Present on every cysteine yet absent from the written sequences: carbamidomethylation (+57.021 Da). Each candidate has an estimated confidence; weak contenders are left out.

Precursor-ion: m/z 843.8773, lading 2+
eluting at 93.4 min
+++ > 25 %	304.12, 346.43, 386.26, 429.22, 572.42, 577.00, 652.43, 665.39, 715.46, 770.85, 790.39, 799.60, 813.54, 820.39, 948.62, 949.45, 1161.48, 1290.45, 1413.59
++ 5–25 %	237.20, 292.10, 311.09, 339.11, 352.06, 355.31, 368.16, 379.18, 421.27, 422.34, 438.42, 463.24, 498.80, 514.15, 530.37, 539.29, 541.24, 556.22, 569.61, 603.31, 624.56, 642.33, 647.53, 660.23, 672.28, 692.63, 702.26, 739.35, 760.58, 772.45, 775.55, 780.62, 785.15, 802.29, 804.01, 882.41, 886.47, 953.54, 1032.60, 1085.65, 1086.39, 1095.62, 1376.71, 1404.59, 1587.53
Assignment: MDLNQHFCDELHK
Probability: 90%
PTMs: only the fixed ones; Theoretical neutral mass: 1685.7290 Da; Precursor error: +6.5 ppm; Intensity explained: 16%; Bond coverage: 6 of 12; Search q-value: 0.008; Source protein: Hypothetical_protein_conserved (CGC20_6420, A0A3S7X3W3); Position in protein: 62-74; Observed mass: 1685.740 Da
Fragment annotation: 379.18 is y3-H2O; 739.35 is b6; 770.85 is b12^2; 886.47 is b7; 948.62 is y7; 1085.65 is y8; 1161.48 is b9; 1290.45 is b10

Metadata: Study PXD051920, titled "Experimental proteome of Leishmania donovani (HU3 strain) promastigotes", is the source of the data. Sampled organism(s): Leishmania donovani. Recorded for this sample: strain: HU3; material: promastigote cells; time: mid-logarithmic growth phase; medium: RPMI with 10% fetal bovine serum and hemin. Digestion was done with trypsin. For these measurements the instrument was LTQ Orbitrap Velos. The fragment scans are low resolution (about ±0.5 m/z).